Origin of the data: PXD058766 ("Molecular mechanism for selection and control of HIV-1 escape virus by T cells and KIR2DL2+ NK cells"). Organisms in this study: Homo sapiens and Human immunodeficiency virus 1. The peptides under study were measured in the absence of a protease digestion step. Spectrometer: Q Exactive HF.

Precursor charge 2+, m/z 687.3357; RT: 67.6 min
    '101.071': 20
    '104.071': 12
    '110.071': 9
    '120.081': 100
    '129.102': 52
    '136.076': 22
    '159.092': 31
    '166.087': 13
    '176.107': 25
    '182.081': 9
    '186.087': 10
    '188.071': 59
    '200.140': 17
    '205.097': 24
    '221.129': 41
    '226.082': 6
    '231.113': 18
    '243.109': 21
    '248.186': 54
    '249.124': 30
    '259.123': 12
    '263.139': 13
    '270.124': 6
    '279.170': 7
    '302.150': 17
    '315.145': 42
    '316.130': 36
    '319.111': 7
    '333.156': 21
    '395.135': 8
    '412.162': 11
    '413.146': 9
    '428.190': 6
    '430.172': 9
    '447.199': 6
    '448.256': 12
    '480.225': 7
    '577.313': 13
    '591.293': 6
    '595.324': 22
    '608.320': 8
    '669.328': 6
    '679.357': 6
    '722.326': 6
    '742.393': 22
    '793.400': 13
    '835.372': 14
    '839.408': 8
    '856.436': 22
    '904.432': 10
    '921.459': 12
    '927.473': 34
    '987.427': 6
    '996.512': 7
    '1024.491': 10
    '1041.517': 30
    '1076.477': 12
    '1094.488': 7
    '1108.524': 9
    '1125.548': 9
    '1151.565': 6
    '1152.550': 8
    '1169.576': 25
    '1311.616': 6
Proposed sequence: FTAKFFNANQW
Match confidence: firm
Other contenders: none close
Molecular formula: C67H88N16O16
Monoisotopic mass: 1372.6564 Da
Precursor mass error: +0.3 ppm
Bonds covered: 8 of 10
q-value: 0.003
Protein: Plasma alpha-L-fucosidase (FUCA2, Q9BTY2)
Location: 107-117
Organism: Homo sapiens
Observed mass: 1372.657 Da
Order not shown by the fragments: F1-T2, A3-K4
Fragment matches:
    '101.071': 20 <imm(Q)>
    '104.071': 12 <unassigned>
    '110.071': 9 <unassigned>
    '120.081': 100 <imm(F)>
    '129.102': 52 <unassigned>
    '136.076': 22 <unassigned>
    '159.092': 31 <imm(W)>
    '166.087': 13 <unassigned>
    '176.107': 25 <unassigned>
    '182.081': 9 <unassigned>
    '186.087': 10 <internal NA>
    '188.071': 59 <unassigned>
    '200.140': 17 <internal AK>
    '205.097': 24 <y1>
    '221.129': 41 <a2>
    '226.082': 6 <unassigned>
    '231.113': 18 <b2-H2O>
    '243.109': 21 <internal NQ>
    '248.186': 54 <unassigned>
    '249.124': 30 <b2>
    '259.123': 12 <unassigned>
    '263.139': 13 <unassigned>
    '270.124': 6 <unassigned>
    '279.170': 7 <unassigned>
    '302.150': 17 <b3-H2O>
    '315.145': 42 <y2-H2O>
    '316.130': 36 <y2-NH3>
    '319.111': 7 <unassigned>
    '333.156': 21 <y2>
    '395.135': 8 <unassigned>
    '412.162': 11 <unassigned>
    '413.146': 9 <unassigned>
    '428.190': 6 <internal NANQ>
    '430.172': 9 <y3-NH3>
    '447.199': 6 <y3>
    '448.256': 12 <b4>
    '480.225': 7 <internal FFNA>
    '577.313': 13 <b5-H2O>
    '591.293': 6 <unassigned>
    '595.324': 22 <b5>
    '608.320': 8 <unassigned>
    '669.328': 6 <unassigned>
    '679.357': 6 <unassigned>
    '722.326': 6 <unassigned>
    '742.393': 22 <b6>
    '793.400': 13 <unassigned>
    '835.372': 14 <unassigned>
    '839.408': 8 <b7-NH3>
    '856.436': 22 <b7>
    '904.432': 10 <unassigned>
    '921.459': 12 <unassigned>
    '927.473': 34 <b8>
    '987.427': 6 <unassigned>
    '996.512': 7 <unassigned>
    '1024.491': 10 <b9-NH3>
    '1041.517': 30 <b9>
    '1076.477': 12 <unassigned>
    '1094.488': 7 <unassigned>
    '1108.524': 9 <y9-NH3>
    '1125.548': 9 <y9>
    '1151.565': 6 <b10-H2O>
    '1152.550': 8 <b10-NH3>
    '1169.576': 25 <b10>
    '1311.616': 6 <unassigned>